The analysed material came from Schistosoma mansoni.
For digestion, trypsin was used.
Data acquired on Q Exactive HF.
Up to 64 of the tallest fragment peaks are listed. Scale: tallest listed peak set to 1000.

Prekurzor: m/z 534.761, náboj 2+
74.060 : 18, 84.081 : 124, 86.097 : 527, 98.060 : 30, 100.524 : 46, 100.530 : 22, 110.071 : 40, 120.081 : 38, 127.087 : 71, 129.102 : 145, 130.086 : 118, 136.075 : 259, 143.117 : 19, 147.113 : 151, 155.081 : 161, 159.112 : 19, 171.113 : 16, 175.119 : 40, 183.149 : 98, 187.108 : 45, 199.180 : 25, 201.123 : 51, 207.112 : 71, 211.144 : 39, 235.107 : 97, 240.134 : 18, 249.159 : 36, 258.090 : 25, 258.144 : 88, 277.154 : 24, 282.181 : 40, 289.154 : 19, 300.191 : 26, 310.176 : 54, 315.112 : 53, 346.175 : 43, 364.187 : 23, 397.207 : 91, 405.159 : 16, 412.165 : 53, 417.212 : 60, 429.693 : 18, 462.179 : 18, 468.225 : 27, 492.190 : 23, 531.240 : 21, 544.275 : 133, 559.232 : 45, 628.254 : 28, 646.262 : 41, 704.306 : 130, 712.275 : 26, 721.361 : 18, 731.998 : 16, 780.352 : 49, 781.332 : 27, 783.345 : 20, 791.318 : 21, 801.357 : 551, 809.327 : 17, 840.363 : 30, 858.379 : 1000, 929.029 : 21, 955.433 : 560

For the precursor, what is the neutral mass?
The calculation (m/z − 1.00728) × 2 returns 1067.507 Da.

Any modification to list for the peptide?
Yes. Reportable: carbamidomethylation on C5.

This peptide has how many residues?
9 amino acid residues.

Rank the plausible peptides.
1. LPGPC[+57.0215]FSYK: secure

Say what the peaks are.
147.11 → y(1)
310.18 → y(2)
397.21 → y(3)
544.28 → y(4)
704.31 → y(5)
801.36 → y(6)
858.38 → y(7)
429.69 → y(7)^2+
955.43 → y(8)
211.14 → b(2)
129.10 → y(1)-H2O
130.09 → y(1)-NH3
783.35 → y(6)-H2O
840.36 → y(7)-H2O
183.15 → a(2)
127.09 → int PG-CO
155.08 → int PG
207.11 → int FS-CO
235.11 → int FS
258.09 → int PC[+57.0215]
315.11 → int GPC[+57.0215]
405.16 → int PC[+57.0215]F
412.17 → int PGPC[+57.0215]
462.18 → int GPC[+57.0215]F
492.19 → int PC[+57.0215]FS
559.23 → int PGPC[+57.0215]F
646.26 → int PGPC[+57.0215]FS
84.08 → immonium K-NH3
86.10 → immonium L/I
120.08 → immonium F
136.08 → immonium Y